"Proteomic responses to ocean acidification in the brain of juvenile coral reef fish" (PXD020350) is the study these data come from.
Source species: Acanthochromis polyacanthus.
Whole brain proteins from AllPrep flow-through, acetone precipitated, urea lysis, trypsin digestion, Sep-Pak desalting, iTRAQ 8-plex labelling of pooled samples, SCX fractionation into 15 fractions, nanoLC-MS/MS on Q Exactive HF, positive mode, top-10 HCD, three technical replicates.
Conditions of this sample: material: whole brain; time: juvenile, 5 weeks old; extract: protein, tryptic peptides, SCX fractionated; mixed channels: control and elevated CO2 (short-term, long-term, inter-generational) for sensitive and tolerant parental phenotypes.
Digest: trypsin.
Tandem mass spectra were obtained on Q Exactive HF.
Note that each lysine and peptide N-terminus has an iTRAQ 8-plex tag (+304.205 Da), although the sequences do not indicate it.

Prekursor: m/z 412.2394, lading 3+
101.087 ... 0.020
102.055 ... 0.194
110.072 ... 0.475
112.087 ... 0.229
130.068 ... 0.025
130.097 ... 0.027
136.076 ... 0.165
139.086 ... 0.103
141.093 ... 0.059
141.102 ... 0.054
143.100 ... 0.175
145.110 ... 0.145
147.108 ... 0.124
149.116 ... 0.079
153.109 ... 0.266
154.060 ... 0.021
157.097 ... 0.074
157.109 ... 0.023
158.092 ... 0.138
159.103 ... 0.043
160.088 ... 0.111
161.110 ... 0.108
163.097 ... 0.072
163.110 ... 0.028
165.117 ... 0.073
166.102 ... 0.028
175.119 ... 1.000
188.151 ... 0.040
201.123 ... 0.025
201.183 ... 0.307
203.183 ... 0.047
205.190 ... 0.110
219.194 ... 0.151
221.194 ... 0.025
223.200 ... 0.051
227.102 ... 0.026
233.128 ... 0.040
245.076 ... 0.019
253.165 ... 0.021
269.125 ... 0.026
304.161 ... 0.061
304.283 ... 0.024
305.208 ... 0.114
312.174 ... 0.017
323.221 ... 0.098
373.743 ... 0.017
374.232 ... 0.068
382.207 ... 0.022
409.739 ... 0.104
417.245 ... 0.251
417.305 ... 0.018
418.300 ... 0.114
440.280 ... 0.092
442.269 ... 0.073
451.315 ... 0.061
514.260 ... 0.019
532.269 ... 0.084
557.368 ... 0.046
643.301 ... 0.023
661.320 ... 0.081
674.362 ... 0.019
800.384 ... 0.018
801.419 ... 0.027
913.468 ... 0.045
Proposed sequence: LREDLER
Estimated confidence: very strong, 99%
PTMs: only the fixed ones
Calculated mass: 1233.6984 Da
Precursor error: -1.6 ppm
Bond coverage: 6 of 6
From protein: Small ribosomal subunit protein uS13 (A0A3Q1EF65)
Residues: 107-113
Organism: Acanthochromis polyacanthus
Measured neutral mass: 1233.696 Da
Peak identities: 102.055 is imm(E), 112.087 is imm(R-NH3), 157.109 is y1-H2O, 158.092 is y1-NH3, 175.119 is y1, 304.161 is y2, 409.739 is b4^2, 417.245 is y3, 418.300 is b1, 514.260 is y4-H2O, 532.269 is y4, 557.368 is b2-NH3, 643.301 is y5-H2O, 661.320 is y5, 800.384 is y6-NH3